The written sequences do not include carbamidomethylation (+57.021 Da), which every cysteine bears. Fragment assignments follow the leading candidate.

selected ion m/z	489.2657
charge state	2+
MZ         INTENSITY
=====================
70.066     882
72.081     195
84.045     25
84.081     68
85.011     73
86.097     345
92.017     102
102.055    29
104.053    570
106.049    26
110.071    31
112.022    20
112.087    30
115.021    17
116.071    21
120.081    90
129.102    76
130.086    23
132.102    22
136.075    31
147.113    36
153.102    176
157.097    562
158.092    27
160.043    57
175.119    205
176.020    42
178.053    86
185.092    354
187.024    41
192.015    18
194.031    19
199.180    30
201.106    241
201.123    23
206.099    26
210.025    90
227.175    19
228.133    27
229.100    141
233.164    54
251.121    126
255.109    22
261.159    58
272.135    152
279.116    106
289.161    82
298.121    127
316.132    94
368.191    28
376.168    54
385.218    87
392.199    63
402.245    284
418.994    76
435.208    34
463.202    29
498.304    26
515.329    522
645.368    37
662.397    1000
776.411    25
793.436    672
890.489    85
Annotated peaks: 70.066 (imm P) | 86.097 (imm L/I) | 104.053 (imm M) | 112.087 (imm R-NH3) | 120.081 (imm F) | 157.097 (a2) | 158.092 (y1-NH3) | 175.119 (y1) | 185.092 (b2) | 199.180 (II-CO internal) | 201.106 (PM-CO internal) | 227.175 (II internal) | 228.133 (IN internal) | 229.100 (PM internal) | 233.164 (FI-CO internal) | 251.121 (MF-CO internal) | 261.159 (FI internal) | 272.135 (y2-NH3) | 279.116 (MF internal) | 289.161 (y2) | 298.121 (b3-H2O) | 316.132 (b3) | 376.168 (PMF internal) | 385.218 (y3-NH3) | 392.199 (MFI internal) | 402.245 (y3) | 435.208 (a4) | 463.202 (b4) | 498.304 (y4-NH3) | 515.329 (y4) | 645.368 (y5-NH3) | 662.397 (y5) | 776.411 (y6-NH3) | 793.436 (y6) | 890.489 (y7)
Proposed peptide: SPMFIINR - 0.99
Modified residues: none | Elemental formula: C44H72N12O11S | Calculated monoisotopic mass: 976.5164 Da | Matched intensity: 83% | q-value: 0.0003 | Organism: Homo sapiens | Measured neutral mass: 976.517 Da | Termini: one end was not made by the enzyme | Order not shown by the fragments: none

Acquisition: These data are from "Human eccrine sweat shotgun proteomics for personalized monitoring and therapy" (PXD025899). The material is from Homo sapiens. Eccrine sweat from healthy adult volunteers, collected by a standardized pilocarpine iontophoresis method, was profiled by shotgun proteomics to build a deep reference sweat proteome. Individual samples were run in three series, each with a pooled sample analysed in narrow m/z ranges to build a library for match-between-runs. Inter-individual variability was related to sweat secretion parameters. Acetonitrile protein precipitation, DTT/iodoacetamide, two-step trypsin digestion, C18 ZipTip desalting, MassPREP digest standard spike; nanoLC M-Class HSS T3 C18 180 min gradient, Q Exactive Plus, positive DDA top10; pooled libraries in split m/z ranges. Recorded for this sample: material: eccrine sweat; clinical group: healthy. The peptides result from digestion with trypsin. MS instrument: Q Exactive Plus. Note that fragments of known charge are reported as if singly charged.